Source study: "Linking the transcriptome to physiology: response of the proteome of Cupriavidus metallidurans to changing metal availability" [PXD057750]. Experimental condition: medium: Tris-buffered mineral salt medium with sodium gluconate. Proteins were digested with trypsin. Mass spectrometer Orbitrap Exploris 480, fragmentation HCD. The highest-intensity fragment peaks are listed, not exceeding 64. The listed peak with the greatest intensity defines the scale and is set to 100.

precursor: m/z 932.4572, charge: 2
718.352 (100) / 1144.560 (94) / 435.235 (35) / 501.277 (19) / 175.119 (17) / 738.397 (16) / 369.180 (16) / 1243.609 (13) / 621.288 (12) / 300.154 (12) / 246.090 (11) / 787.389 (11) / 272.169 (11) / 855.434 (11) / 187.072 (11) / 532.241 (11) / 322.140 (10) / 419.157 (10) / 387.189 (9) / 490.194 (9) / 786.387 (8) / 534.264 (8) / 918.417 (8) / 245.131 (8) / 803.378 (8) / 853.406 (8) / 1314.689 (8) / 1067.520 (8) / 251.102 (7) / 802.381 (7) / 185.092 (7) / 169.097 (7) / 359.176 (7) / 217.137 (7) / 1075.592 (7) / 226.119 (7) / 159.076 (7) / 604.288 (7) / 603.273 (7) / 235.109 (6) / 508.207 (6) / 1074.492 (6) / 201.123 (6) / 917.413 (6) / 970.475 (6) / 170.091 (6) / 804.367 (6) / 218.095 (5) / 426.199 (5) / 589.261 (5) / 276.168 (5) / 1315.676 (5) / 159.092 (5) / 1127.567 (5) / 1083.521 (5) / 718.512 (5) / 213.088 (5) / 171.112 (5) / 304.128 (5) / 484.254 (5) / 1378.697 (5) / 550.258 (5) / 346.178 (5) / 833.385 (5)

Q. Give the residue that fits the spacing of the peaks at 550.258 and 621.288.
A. The residue mass of alanine (A) is 71.037, which matches the gap of 71.030.

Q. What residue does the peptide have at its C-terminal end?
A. Arginine (R)

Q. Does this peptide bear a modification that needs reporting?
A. No, none to report.

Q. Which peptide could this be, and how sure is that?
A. DALSYAVPTLDPADYPR (confidence 99%)

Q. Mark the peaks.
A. 718.35: y6; 1144.56: y10; 435.24: y3; 175.12: y1; 369.18: b4-H2O; 1243.61: b12; 621.29: b6; 300.15: b3; 272.17: y2; 187.07: b2; 532.24: b5-H2O; 322.14: SYA internal; 387.19: b4; 1314.69: y12; 251.10: SY internal; 185.09: DP-CO internal; 169.10: PA internal; 159.08: a2; 603.27: b6-H2O; 235.11: YA internal; 201.12: LS internal; 213.09: DP internal; 171.11: AV internal; 304.13: SYA-H2O internal; 550.26: b5; 833.39: y7
Likely interfering peptide: NMITGAAQMDGAILVC(+57.02)SAADGPM(+15.99)PQTR, 3+, precursor 931.43. Ions: 246.09: b2; 276.17: y2; 359.18: b3; 501.28: y4; 917.41: y8; 918.42: b9